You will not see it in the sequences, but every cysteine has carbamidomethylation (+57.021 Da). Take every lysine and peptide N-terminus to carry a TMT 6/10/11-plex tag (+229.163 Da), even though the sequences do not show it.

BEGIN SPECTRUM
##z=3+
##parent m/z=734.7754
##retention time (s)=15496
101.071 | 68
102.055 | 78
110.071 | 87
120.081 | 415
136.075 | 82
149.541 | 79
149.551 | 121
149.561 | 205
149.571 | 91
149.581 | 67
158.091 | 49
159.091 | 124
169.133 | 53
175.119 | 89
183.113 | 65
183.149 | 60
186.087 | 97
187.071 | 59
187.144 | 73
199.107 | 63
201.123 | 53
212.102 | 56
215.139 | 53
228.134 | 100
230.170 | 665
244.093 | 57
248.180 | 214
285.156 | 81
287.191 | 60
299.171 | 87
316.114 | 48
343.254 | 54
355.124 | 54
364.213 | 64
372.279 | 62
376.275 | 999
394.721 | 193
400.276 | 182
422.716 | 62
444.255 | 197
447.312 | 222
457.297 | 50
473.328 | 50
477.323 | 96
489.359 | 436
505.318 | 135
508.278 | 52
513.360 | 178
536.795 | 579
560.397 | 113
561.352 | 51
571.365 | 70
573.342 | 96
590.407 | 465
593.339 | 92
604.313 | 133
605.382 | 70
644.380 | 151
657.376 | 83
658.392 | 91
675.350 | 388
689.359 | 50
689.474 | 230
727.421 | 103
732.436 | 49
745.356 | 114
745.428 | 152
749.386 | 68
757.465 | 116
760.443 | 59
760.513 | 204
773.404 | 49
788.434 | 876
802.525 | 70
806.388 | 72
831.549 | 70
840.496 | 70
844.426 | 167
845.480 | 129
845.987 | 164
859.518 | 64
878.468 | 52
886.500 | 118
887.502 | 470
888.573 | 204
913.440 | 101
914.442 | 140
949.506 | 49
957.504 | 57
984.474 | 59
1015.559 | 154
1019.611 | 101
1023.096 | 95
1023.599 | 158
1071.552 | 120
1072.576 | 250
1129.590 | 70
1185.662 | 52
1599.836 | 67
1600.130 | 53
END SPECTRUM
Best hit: LLDFRLYYQATVIK as its M+1 isotope, 80%
What each peak is: immonium Q = 101.071, immonium F = 120.081, immonium Y = 136.075, whole tag = 230.170, b1+ = 343.254, y1+ = 376.275, y2+ = 489.359, b3+ = 571.365, b8++ = 657.376, y4+ = 689.474, y5+ = 760.513, y6+ = 888.573

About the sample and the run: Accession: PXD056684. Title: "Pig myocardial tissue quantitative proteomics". The sample was taken from Sus scrofa domesticus. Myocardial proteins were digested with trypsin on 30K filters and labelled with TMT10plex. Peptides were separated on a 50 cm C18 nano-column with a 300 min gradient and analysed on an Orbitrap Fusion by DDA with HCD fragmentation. Digestion enzyme: trypsin. Acquisition: HCD on Orbitrap Fusion.